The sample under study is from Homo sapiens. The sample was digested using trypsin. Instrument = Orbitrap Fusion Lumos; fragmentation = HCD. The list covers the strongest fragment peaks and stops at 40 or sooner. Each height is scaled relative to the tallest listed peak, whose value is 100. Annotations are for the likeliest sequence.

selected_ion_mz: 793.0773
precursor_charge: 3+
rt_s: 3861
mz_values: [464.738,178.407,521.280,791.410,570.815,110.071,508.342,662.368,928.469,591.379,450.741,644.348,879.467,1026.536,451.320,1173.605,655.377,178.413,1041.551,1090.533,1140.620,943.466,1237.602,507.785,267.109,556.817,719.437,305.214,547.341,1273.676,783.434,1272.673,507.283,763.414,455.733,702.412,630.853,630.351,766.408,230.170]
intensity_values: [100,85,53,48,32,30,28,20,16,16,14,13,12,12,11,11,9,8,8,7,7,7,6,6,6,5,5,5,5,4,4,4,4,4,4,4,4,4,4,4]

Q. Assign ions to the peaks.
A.
y1+ +K[TMTpro]	451.320
y2+ +G	508.342
y3+ +M[Oxidation]	655.377
y4+ +Q	783.434
y5+ +C[Carbamidomethyl]	943.466
y6+ +F	1090.533
y7+ +F	1237.602
b2+ +[TMTpro]-LE	547.341
b3+ +D	662.368
b4+ +E	791.410
b5+ +H	928.469
b5++	464.738
b6+ +L	1041.551
b6++	521.280
b7+ +V	1140.620
b7++	570.815
b8++ +F	644.348
y3-CH4SO+	591.379
y4-CH4SO+	719.437
y4-NH3+	766.408
y5-CH4SO+	879.467
y6-CH4SO+	1026.536
y7-CH4SO+	1173.605
y8-CH4SO+	1272.673
b5-H2O++	455.733
a4+	763.414
int. EH	267.109
immonium H	110.071
whole tag	305.214
y8-CH4SO+ isotope	1273.676

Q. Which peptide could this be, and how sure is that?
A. [TMTpro]-LEDEHLVFFC[Carbamidomethyl]QM[Oxidation]GK[TMTpro]
Confidence: confident, 99%
Lower-ranked matches: none found

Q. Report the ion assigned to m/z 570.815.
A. The peak at m/z 570.815 is b7++: the first 7 residues (LEDEHLV), charge 2+.

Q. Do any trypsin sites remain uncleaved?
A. No, none.

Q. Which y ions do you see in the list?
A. y1, y2, y3, y4, y5, y6 and y7.

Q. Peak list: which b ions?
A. b2, b3, b4, b5, b6, b7 and b8.